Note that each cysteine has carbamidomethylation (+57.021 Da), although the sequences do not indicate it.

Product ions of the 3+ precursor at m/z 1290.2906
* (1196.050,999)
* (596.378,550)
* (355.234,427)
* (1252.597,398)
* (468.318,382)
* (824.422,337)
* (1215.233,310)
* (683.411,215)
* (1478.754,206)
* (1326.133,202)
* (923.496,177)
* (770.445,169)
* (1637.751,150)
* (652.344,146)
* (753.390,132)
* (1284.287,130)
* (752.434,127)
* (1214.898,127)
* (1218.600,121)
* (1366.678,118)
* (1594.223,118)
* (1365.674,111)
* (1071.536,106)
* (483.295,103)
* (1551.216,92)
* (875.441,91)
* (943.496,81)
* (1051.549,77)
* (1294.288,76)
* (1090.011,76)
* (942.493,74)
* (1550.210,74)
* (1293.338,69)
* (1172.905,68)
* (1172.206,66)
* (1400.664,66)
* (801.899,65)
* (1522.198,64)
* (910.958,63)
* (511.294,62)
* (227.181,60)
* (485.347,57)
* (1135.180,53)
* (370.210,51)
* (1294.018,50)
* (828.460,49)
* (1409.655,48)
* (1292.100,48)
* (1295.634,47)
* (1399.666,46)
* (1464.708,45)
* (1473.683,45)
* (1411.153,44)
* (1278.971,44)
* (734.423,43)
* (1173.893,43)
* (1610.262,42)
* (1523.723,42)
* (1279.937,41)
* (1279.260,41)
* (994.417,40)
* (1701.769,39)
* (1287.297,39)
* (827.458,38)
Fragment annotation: 652.344 y6 | 753.390 y7 +T | 824.422 y8 +A | 923.496 y9 +V | 1051.549 y10 +Q | 801.899 y14++ | 875.441 y15++ +F | 910.958 y16++ +A | 1090.011 y19++ +NED | 1196.050 y21++ +PD | 1252.597 y22++ +L | 1326.133 y23++ +F | 1399.666 y24++ +F | 1550.210 y27++ +GDE | 1172.206 y31+++ | 1214.898 y32+++ +Q | 355.234 b3 +ILQ | 468.318 b4 +I | 596.378 b5 +Q | 683.411 b6 +S | 770.445 b7 +S | 827.458 b8 +G | 942.493 b9 +D | 1071.536 b10 +E | 1218.600 b11 +F | 1365.674 b12 +F | 1478.754 b13 +L | 1409.655 b24++ | 1473.683 b25++ +Q | 752.434 b7-H2O | 1284.287 p-H2O+++ | 370.210 int. QIQ | 483.295 int. LQIQ | 943.496 b9 isotope | 1215.233 y32+++ isotope | 1366.678 b12 isotope
Top candidate: ILQIQSSGDEFFLPDNEDAFWHDLQVATGGSYIR [firm, 99%]
Modified residues: none; Formula: C175H254N44O56; Theoretical neutral mass: 3867.8380 Da; Error: +3.1 ppm; Bonds covered: 21 of 33; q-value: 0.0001; Residues the ladder does not order: P14-D15, N16-D18, W21-L24, G29-R34

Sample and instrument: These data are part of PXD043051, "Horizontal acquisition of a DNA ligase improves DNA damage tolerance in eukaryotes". The origin of the sample is Adineta vaga. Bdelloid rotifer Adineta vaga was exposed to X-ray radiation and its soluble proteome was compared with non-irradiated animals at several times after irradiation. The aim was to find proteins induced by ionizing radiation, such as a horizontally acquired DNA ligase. The sample: material: whole animal soluble protein extract. Peptides were generated by digestion with trypsin. Spectrometer: timsTOF Pro.